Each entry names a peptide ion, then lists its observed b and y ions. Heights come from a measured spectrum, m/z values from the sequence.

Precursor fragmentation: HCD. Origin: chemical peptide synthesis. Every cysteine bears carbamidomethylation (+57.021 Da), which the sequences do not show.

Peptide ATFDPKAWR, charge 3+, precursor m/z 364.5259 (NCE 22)
772.41   25 y_6+
657.38   96 y_5+
560.33   69 y_4+
510.77   240 y_8++
460.24   214 y_7++
435.19   38 b_4+
432.24   138 y_3+
386.71   32 y_6++
361.20   17 y_2+
329.20   1000 y_5++
320.16   4 b_3+
280.67   12 y_4++
175.12   20 y_1+
173.09   123 b_2+

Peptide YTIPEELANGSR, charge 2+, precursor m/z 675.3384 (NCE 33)
1186.61   16 y_11+
1085.56   62 y_10+
972.47   1000 y_9+
875.42   142 y_8+
746.38   184 y_7+
617.34   106 y_6+
543.28   28 y_10++
504.25   111 y_5+
486.74   306 y_9++
433.22   49 y_4+
319.17   20 y_3+
265.12   171 b_2+
262.15   6 y_2+
175.12   38 y_1+

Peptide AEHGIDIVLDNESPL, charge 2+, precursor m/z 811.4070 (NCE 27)
1393.66   287 b_13+
1306.63   102 b_12+
1177.58   47 b_11+
1063.54   72 b_10+
999.54   4 y_9+
948.51   116 b_9+
886.45   10 y_8+
835.43   198 b_8+
787.38   26 y_7+
745.86   15 b_14++
736.36   136 b_7+
697.33   19 b_13++
674.30   12 y_6+
653.82   50 b_12++
623.28   74 b_6+
589.30   12 b_11++
532.27   9 b_10++
508.25   41 b_5+
474.76   6 b_9++
445.23   4 y_4+
418.22   6 b_8++
395.17   16 b_4+
338.15   14 b_3+
316.19   143 y_3+
229.15   1000 y_2+
201.09   3 b_2+
132.10   7 y_1+

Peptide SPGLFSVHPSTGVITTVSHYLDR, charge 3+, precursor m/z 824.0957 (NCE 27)
1379.73   26 b_14+
1266.65   85 b_13+
1204.63   66 y_10+
1148.58   34 b_22++
1143.60   124 y_21++
1091.55   221 y_9+
1058.54   320 y_19++
990.50   177 y_8+
985.01   194 y_18++
941.49   66 y_17++
891.96   347 y_16++
889.45   144 y_7+
825.43   144 b_8+
823.43   1000 y_15++
790.38   244 y_6+
774.90   37 y_14++
740.89   70 b_15++
703.35   95 y_5+
690.37   77 b_14++
688.37   60 b_7+
633.83   173 b_13++
602.82   36 y_10++
584.29   31 b_12++
566.29   80 y_4+
546.28   83 y_9++
502.27   90 b_5+
495.75   71 y_8++
395.70   26 y_6++
355.20   122 b_4+
352.18   25 y_5++
242.11   81 b_3+
185.09   57 b_2+
175.12   94 y_1+

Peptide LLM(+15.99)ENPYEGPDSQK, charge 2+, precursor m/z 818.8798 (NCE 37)
1410.58   17 y_12+
1263.55   64 y_11+
1134.51   113 y_10+
1020.46   818 y_9+
923.41   165 y_8+
760.35   297 y_7+
631.30   1000 y_6+
617.30   31 b_5+
574.28   342 y_5+
567.76   9 y_10++
510.74   53 y_9++
503.25   69 b_4+
477.23   53 y_4+
374.21   192 b_3+
362.20   312 y_3+
275.17   85 y_2+
227.18   290 b_2+
147.11   98 y_1+

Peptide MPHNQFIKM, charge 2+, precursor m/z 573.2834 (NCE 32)
1014.52   157 y_8+
917.47   382 y_7+
868.41   428 b_7+
780.41   252 y_6+
755.33   646 b_6+
608.26   219 b_5+
507.76   428 y_8++
480.20   114 b_4+
459.24   852 y_7++
391.24   87 y_3+
366.16   173 b_3+
278.15   1000 y_2+
150.06   240 y_1+

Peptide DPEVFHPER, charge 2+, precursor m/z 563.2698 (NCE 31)
951.42   7 b_8+
913.45   217 y_7+
784.41   411 y_6+
725.33   77 b_6+
685.34   821 y_5+
588.27   84 b_5+
538.27   405 y_4+
505.76   1000 y_8++
457.23   88 y_7++
441.20   180 b_4+
401.21   526 y_3+
392.71   101 y_6++
343.17   41 y_5++
342.13   544 b_3+
304.16   18 y_2+
269.64   42 y_4++
213.09   147 b_2+
175.12   101 y_1+